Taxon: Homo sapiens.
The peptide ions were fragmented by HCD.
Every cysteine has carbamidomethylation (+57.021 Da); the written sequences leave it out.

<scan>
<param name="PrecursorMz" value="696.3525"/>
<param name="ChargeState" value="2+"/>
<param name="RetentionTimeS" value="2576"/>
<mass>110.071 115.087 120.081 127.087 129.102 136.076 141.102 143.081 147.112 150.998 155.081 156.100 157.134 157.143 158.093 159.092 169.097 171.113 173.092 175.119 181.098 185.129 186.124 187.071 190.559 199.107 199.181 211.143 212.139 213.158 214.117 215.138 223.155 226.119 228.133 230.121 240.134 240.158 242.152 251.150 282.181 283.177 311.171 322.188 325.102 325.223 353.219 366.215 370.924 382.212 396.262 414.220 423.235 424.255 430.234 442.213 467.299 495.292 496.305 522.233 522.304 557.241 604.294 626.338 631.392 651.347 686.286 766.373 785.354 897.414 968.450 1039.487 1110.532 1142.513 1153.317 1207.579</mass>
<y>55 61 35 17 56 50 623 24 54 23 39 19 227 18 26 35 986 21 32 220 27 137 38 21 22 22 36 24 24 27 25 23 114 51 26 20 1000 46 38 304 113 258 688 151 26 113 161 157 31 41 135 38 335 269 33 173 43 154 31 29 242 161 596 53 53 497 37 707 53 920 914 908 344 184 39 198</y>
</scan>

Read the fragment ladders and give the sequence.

Precursor: m/z 696.3525; charge: 2+; neutral mass: 1390.690 Da.

y ladder from the C-terminus, baseline water + proton = 19.018:
y1 175.119: +156.101 = R
y2 322.188: +147.069 = F
y3 423.235: +101.047 = T
y4 522.304: +99.069 = V
y5 651.347: +129.043 = E
y6 766.373: +115.026 = D
y7 897.414: +131.041 = M
y8 968.450: +71.036 = A
y9 1039.487: +71.037 = A
y10 1110.532: +71.045 = A
y11 1207.579: +97.047 = P
Last y ion to MH+: 184.12 = possibly A + L/I (order not shown)

b fragments, read from the N-terminus, starting with one proton (1.007):
b2 185.129: +184.122 = possibly A + L/I (order not shown)
b3 282.181: +97.052 = P
b4 353.219: +71.038 = A
b5 424.255: +71.036 = A
b6 495.292: +71.037 = A
b7 626.338: +131.046 = M

Putting the steps together: [184.122 Da]PAAAMDEVTFR. This is not a full sequence.

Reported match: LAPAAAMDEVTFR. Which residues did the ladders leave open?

184.122 Da is LA, whose residues add up to 184.121.
The whole peptide comes to 1390.691 Da, against 1390.690 measured.

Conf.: high
Peak assignments: 240.134: int APA; 169.097: int AP; 897.414: y7; 968.450: y8; 1039.487: y9; 766.373: y6; 311.171: int APAA; 141.102: int AP-CO; 604.294: y11^2; 651.347: y5; 1110.532: y10; 423.235: y3; 424.255: b5; 522.304: y4; 157.134: a2; 175.119: y1; 1207.579: y11; 442.213: int PAAAM; 353.219: b4; 557.241: int PAAAMD; 495.292: b6; 322.188: y2; 185.129: b2; 396.262: a5; 282.181: b3; 325.223: a4; 115.087: int AA-CO; 626.338: b7; 467.299: a6; 120.081: F immonium; 158.093: y1-NH3; 214.117: int AAA; 143.081: int AA